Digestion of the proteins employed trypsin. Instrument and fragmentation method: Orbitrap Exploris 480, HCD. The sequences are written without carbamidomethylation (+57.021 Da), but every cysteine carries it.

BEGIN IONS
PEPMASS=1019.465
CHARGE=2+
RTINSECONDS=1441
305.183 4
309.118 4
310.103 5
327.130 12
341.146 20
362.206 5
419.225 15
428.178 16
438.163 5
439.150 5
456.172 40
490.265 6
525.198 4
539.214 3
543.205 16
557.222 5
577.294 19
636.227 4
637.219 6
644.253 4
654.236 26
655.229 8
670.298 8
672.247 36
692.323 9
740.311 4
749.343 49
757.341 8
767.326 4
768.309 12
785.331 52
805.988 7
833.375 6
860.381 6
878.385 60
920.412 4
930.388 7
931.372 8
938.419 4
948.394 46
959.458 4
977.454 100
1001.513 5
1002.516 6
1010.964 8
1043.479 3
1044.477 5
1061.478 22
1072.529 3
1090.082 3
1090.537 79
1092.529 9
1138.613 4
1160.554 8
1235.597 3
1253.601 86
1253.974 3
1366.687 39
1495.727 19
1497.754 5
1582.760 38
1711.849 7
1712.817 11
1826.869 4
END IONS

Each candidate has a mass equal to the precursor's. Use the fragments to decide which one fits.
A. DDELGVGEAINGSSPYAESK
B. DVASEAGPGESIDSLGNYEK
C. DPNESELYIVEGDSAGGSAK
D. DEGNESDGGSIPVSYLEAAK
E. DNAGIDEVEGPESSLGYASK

C, namely DPNESELYIVEGDSAGGSAK. b and y ions matched in the spectrum: 0 for A, 1 for B, 22 for C, 0 for D and 1 for E.

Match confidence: 99%
Peak identities: 305.18 -> y3, 309.12 -> b3-H2O, 310.10 -> b3-NH3, 327.13 -> b3, 341.15 -> internal PNE, 362.21 -> y4, 419.23 -> y5, 428.18 -> a4, 438.16 -> b4-H2O, 439.15 -> b4-NH3, 456.17 -> b4, 490.27 -> y6, 525.20 -> b5-H2O, 543.21 -> b5, 557.22 -> internal PNESE, 577.29 -> y7, 644.25 -> a6, 654.24 -> b6-H2O, 672.25 -> b6, 692.32 -> y8, 749.34 -> y9, 757.34 -> a7, 767.33 -> b7-H2O, 768.31 -> b7-NH3, 785.33 -> b7, 860.38 -> y10-H2O, 878.39 -> y10, 930.39 -> b8-H2O, 931.37 -> b8-NH3, 948.39 -> b8, 977.45 -> y11, 1061.48 -> b9, 1072.53 -> y12-H2O, 1090.54 -> y12, 1160.55 -> b10, 1235.60 -> y13-H2O, 1253.60 -> y13, 1366.69 -> y14, 1495.73 -> y15, 1582.76 -> y16